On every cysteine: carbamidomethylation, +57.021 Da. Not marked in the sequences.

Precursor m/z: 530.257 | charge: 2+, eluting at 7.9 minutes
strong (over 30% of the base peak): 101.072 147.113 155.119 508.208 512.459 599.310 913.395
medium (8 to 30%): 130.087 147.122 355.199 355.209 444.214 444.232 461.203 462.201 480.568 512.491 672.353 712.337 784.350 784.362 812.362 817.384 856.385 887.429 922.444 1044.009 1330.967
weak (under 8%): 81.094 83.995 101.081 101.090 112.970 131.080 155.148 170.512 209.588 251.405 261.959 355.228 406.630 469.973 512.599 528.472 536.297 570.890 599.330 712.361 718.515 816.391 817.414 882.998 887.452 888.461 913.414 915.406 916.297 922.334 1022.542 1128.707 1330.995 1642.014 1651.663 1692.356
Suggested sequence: TAAQNLYEK, carrying a sodium ion in place of a proton (+21.982 Da) at an undetermined site
P(correct): 0.90
Other candidates: none
Protein: Apolipoprotein C-II (APOC2, P02655)
Species: Homo sapiens
Measured neutral mass: 1058.499 Da
Ion assignments: 101.072: immonium Q; 130.087: y1-NH3; 147.113: y1; 444.214: y7 2+; 461.203: y3; 599.310: b6; 816.391: y6; 887.429: y7; 913.395: b8

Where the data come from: organism=Homo sapiens. Sample details: run type: pooled QC; method: iterative MS/MS, 4 µl injection, HSA/immunoglobulin depleted. The protease here was trypsin. Frag. method: CID.